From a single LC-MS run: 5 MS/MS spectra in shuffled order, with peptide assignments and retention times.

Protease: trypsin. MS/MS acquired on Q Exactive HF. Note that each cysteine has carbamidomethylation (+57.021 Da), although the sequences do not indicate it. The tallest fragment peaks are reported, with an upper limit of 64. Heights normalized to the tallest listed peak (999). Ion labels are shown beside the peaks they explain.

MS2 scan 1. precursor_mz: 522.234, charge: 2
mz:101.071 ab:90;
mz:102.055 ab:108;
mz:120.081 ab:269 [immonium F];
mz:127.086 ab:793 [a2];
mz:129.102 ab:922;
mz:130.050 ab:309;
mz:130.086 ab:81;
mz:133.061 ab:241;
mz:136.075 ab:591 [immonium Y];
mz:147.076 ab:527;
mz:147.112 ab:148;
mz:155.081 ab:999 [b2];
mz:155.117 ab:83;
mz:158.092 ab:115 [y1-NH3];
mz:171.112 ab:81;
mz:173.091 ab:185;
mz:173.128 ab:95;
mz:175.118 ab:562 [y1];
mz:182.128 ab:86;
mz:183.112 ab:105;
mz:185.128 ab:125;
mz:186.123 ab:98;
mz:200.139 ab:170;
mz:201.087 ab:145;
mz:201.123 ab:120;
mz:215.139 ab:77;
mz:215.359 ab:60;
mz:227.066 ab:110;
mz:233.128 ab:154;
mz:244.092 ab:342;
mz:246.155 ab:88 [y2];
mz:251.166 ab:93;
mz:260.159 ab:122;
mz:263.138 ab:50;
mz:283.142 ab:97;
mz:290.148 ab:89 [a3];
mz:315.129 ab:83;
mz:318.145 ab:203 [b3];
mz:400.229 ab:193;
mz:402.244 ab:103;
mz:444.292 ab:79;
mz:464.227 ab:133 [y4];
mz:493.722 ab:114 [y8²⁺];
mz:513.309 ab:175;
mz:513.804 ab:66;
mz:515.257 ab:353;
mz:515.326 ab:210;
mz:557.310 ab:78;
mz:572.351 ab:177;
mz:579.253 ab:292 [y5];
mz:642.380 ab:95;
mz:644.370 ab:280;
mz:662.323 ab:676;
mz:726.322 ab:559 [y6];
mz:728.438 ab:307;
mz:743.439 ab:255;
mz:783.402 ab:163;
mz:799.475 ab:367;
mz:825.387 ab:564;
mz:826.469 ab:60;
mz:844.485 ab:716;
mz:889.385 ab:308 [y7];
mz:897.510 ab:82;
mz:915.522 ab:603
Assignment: GPYFDMSAR
Conf.: very strong, 99%
Another precursor seems to contribute: KATVELLNR/2 at m/z 522.31, with b2 200.139, y3 402.244, y4 515.326, b6 642.380, y5 644.370, y6 743.439, y7 844.485, y8 915.522
Elution time: 49.2 minutes

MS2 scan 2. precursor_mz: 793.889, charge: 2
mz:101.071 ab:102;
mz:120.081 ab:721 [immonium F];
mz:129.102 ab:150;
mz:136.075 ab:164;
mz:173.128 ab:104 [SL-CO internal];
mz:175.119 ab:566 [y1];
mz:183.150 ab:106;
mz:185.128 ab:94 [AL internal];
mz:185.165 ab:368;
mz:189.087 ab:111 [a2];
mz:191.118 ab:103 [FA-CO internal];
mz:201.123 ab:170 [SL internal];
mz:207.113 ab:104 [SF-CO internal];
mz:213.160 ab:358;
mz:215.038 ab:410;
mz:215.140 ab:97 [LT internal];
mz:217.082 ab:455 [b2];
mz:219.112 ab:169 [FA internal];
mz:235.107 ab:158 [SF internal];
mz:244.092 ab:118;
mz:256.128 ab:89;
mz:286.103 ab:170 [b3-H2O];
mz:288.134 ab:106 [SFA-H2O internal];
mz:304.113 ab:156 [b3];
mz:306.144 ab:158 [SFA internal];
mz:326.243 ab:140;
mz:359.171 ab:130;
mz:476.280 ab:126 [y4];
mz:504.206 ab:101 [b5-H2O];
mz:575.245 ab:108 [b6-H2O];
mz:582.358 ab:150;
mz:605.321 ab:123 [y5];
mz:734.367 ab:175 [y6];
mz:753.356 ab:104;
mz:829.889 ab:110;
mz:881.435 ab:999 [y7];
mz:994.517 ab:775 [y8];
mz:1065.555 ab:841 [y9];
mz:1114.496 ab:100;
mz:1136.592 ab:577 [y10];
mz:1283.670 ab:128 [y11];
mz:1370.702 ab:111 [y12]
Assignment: SESFAALFEESLTR
Conf.: very strong, 99%
Elution time: 113.4 minutes

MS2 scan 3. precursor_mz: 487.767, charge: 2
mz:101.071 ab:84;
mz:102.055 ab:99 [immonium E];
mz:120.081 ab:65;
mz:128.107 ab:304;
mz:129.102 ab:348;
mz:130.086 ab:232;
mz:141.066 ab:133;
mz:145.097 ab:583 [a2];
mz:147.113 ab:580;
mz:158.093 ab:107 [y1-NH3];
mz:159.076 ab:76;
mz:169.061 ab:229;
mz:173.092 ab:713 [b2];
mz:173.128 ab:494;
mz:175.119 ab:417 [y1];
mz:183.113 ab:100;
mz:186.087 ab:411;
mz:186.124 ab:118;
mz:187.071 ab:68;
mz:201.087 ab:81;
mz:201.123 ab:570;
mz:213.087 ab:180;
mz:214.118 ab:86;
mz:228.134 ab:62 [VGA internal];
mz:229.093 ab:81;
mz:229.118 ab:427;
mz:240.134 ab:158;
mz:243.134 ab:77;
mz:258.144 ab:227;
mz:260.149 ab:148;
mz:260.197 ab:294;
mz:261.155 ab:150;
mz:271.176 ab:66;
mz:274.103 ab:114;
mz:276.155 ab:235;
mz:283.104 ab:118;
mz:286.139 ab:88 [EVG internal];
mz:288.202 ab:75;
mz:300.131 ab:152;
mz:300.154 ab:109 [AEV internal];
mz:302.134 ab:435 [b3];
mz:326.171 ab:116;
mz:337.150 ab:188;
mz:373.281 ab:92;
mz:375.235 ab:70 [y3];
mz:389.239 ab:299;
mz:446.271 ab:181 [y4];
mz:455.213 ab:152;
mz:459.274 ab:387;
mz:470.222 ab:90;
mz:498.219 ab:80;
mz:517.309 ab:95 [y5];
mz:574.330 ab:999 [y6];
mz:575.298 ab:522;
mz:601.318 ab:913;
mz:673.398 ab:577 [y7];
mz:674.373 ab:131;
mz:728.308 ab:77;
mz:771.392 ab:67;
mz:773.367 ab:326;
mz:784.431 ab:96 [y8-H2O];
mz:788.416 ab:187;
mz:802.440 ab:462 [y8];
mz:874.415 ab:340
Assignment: TAEVGAATVR
Conf.: very strong, 99%
Another precursor seems to contribute: VTGDPDLEK/2 at m/z 487.25, with y1 147.113, b2 201.123, b3 258.144, y2 276.155, y3 389.239, b5 470.222, y5 601.318, y7 773.367, y8 874.415
Elution time: 35.3 minutes

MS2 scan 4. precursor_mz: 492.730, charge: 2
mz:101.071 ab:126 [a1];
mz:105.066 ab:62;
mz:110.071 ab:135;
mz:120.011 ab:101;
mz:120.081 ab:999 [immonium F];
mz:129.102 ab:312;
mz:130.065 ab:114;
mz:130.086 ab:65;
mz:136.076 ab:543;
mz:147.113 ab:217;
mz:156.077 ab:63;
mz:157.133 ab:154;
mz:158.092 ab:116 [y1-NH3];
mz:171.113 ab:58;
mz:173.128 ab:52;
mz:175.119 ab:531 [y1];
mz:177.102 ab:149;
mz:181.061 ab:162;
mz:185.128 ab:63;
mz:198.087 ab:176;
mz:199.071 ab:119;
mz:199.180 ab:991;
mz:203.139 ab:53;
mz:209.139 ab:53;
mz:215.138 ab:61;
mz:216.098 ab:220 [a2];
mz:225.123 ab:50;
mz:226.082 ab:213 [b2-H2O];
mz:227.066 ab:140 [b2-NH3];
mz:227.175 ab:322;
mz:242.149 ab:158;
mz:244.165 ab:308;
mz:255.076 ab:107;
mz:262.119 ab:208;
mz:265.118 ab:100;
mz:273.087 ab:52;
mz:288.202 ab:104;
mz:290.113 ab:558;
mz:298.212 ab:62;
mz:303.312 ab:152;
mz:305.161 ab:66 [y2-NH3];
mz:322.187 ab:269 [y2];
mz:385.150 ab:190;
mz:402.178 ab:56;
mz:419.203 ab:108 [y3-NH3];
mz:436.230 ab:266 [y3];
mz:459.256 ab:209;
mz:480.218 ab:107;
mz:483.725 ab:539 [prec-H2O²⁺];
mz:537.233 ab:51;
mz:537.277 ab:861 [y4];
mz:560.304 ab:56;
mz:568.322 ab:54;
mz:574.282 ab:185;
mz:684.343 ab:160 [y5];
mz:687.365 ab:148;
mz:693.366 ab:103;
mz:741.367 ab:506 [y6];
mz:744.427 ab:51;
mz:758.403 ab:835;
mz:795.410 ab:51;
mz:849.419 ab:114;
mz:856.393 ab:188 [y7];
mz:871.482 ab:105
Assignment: QDGFTNFR
Conf.: very strong, 99%
Elution time: 56.1 minutes

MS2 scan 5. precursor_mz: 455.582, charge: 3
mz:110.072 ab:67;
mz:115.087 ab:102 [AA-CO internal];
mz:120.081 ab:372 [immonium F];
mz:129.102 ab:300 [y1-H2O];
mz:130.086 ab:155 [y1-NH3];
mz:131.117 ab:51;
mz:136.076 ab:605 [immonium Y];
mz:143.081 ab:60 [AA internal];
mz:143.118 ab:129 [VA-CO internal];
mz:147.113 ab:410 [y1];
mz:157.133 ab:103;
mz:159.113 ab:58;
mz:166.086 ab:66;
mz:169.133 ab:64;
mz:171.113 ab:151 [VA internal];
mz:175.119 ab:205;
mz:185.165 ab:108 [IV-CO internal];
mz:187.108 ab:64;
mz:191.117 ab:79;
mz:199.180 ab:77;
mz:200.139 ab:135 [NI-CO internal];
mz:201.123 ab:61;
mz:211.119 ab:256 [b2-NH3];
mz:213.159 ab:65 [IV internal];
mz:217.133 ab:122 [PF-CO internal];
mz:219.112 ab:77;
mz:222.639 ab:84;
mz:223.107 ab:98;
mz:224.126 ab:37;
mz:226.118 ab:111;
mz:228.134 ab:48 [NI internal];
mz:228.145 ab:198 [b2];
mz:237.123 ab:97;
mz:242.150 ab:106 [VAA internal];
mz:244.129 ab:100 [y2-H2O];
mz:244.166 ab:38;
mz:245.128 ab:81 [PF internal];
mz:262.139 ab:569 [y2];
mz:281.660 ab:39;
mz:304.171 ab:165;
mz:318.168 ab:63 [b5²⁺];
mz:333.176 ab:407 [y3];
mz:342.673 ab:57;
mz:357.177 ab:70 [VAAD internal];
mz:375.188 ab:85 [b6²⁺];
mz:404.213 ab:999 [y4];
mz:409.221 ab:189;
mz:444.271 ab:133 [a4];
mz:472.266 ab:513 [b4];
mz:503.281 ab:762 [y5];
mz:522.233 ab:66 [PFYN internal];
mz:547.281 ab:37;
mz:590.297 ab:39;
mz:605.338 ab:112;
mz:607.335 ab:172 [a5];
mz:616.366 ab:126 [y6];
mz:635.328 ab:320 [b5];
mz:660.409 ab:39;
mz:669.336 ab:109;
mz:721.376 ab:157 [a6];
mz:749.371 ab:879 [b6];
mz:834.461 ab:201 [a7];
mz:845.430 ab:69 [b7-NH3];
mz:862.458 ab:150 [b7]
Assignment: ARPFYNIVAADK
Conf.: very strong, 99%
Elution time: 71.8 minutes